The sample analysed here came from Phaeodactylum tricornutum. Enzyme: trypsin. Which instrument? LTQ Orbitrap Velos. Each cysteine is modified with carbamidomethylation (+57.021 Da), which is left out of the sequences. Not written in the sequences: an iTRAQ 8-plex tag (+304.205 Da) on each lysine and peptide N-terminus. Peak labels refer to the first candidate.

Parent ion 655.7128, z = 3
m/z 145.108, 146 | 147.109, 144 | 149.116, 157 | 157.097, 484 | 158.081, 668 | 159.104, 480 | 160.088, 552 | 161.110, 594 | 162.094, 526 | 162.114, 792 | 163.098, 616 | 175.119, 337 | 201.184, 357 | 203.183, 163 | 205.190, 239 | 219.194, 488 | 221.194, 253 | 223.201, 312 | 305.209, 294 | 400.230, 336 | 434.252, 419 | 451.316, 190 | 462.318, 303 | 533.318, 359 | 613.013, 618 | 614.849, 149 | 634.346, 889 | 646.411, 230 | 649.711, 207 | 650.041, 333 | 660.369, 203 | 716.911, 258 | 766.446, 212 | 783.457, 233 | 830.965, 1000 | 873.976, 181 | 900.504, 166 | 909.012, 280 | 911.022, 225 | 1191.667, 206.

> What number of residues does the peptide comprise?
Peptide length = 13 residues.

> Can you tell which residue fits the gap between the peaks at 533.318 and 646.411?
The gap amounts to 113.093; the matching residue is leucine or isoleucine (L/I) at residue mass 113.084.

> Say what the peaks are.
175.119 → y(1)
400.230 → y(3)
1191.667 → y(9)
660.369 → y(10)++
716.911 → y(11)++
766.446 → y(12)++
434.252 → b(1)
533.318 → b(2)
646.411 → b(3)
783.457 → b(10)++
900.504 → b(6)-H2O
649.711 → precursor-H2O+++
650.041 → precursor-NH3+++

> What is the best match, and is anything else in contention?
EVLQSGSGAKPQR
Est. probability: 99%

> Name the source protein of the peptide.
Uncharacterized protein (PTTT1_LOCUS37054, A0A8J9SCF1), residues 6 to 18.

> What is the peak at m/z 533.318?
Peak at m/z 533.318, assigned b(2): the first 2 residues (EV), charge 1+.